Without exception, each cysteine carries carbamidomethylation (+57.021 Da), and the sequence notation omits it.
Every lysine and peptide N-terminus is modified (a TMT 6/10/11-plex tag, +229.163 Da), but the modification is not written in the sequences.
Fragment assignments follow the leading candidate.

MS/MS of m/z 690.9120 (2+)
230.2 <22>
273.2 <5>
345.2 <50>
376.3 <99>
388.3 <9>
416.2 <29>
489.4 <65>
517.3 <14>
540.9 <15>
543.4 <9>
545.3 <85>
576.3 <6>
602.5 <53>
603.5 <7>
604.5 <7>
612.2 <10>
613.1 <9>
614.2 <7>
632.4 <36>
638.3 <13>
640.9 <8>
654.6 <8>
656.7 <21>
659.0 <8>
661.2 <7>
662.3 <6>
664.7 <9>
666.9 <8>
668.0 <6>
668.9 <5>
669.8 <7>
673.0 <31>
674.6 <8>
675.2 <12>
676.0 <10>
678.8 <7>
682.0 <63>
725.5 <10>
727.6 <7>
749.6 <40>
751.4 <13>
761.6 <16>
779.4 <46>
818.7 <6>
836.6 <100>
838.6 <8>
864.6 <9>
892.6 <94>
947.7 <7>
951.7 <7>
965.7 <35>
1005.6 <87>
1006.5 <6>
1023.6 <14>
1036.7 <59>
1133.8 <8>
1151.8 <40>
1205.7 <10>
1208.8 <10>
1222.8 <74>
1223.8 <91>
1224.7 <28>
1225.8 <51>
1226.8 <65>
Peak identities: 345.2 (b1) | 376.3 (y1) | 388.3 (a2) | 416.2 (b2) | 489.4 (y2) | 517.3 (a3) | 545.3 (b3) | 602.5 (y3) | 603.5 (y3 M+1) | 632.4 (b4) | 682.0 (precursor-H2O 2+) | 749.6 (y4) | 751.4 (a5) | 779.4 (b5) | 818.7 (y5-H2O) | 836.6 (y5) | 892.6 (b6) | 947.7 (y6-H2O) | 965.7 (y6) | 1005.6 (b7) | 1006.5 (b7 M+1) | 1036.7 (y7)
Putative peptide: DAESFLLK - 0.99
Mods: only the fixed ones; Molecular formula: C58[13C]8H107N11[15N]2O18; Theoretical neutral mass: 1379.8066 Da; Bond coverage: 7 of 7; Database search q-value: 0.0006; From protein: M-phase inducer phosphatase 2 (CDC25B, P30305); Residues: 462-469; Taxon: Homo sapiens; Neutral mass: 1379.809 Da; Residues the ladder does not order: none

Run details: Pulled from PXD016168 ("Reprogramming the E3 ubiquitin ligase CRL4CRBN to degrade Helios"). Sample origin: Homo sapiens. Recorded for this sample: run type: fraction series; strain: Jurkat; material: cells; health: T-cell acute lymphoblastic leukemia cell line; time: 4 hours; tmt channels: vehicle (DMSO) x3, ALV1 1 µM, ALV2 1 µM; fraction: 12. Proteolysis: trypsin. Setup: Orbitrap Fusion Lumos, CID. MS2 resolution: low (0.5 m/z tolerance).